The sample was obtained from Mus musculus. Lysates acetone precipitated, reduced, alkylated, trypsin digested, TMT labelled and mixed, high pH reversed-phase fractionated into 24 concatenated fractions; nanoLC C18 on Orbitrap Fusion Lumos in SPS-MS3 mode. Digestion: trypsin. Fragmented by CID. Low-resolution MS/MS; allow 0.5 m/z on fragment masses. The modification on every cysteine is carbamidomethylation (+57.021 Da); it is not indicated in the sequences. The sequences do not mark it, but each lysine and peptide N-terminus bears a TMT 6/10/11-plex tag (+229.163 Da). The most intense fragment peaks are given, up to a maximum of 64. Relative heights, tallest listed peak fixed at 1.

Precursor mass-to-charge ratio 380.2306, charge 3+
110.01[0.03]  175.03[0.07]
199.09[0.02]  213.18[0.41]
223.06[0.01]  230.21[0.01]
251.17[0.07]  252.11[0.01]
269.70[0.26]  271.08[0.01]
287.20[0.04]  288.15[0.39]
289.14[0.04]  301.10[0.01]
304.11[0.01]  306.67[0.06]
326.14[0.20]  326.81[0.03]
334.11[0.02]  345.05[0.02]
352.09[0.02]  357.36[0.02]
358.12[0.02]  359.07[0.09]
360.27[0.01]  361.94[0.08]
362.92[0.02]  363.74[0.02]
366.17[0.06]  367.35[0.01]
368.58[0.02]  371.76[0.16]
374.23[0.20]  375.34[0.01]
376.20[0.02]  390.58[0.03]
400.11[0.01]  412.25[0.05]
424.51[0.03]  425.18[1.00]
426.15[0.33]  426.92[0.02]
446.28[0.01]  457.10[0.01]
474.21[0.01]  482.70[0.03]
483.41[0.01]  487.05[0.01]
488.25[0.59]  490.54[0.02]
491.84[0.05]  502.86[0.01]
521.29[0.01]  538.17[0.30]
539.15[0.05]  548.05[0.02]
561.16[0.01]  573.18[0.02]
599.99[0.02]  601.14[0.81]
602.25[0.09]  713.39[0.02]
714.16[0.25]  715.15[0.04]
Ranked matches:
1) EEILHLR (almost certain, 99%)
Mods: only the fixed ones | Chemical formula: C48[13C]4H88N13[15N]O14 | Theoretical neutral mass: 1137.6709 Da | Precursor mass error: -0.8 ppm | Cleavages seen: 6 of 6 | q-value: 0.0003 | Protein: Huntingtin-associated protein 1 (Hap1, O35668) | Organism: Mus musculus | Stretches of unproven order: none
Ions assigned:
110.01[0.03][Imm-H]  175.03[0.07][y1]
199.09[0.02][n/a]  213.18[0.41][y3 2+]
223.06[0.01][n/a]  230.21[0.01][n/a]
251.17[0.07][n/a]  252.11[0.01][n/a]
269.70[0.26][y4 2+]  271.08[0.01][n/a]
287.20[0.04][n/a]  288.15[0.39][y2]
289.14[0.04][n/a]  301.10[0.01][n/a]
304.11[0.01][n/a]  306.67[0.06][n/a]
326.14[0.20][y5 2+]  326.81[0.03][n/a]
334.11[0.02][n/a]  345.05[0.02][n/a]
352.09[0.02][n/a]  357.36[0.02][n/a]
358.12[0.02][n/a]  359.07[0.09][b1]
360.27[0.01][n/a]  361.94[0.08][n/a]
362.92[0.02][n/a]  363.74[0.02][n/a]
366.17[0.06][n/a]  367.35[0.01][n/a]
368.58[0.02][n/a]  371.76[0.16][n/a]
374.23[0.20][precursor-H2O 3+]  375.34[0.01][n/a]
376.20[0.02][n/a]  390.58[0.03][y6 2+]
400.11[0.01][n/a]  412.25[0.05][n/a]
424.51[0.03][n/a]  425.18[1.00][y3]
426.15[0.33][n/a]  426.92[0.02][n/a]
446.28[0.01][n/a]  457.10[0.01][n/a]
474.21[0.01][n/a]  482.70[0.03][b6 2+]
483.41[0.01][n/a]  487.05[0.01][n/a]
488.25[0.59][b2]  490.54[0.02][n/a]
491.84[0.05][n/a]  502.86[0.01][n/a]
521.29[0.01][n/a]  538.17[0.30][y4]
539.15[0.05][y4 M+1]  548.05[0.02][n/a]
561.16[0.01][n/a]  573.18[0.02][a3]
599.99[0.02][n/a]  601.14[0.81][b3]
602.25[0.09][b3 M+1]  713.39[0.02][n/a]
714.16[0.25][b4]  715.15[0.04][b4 M+1]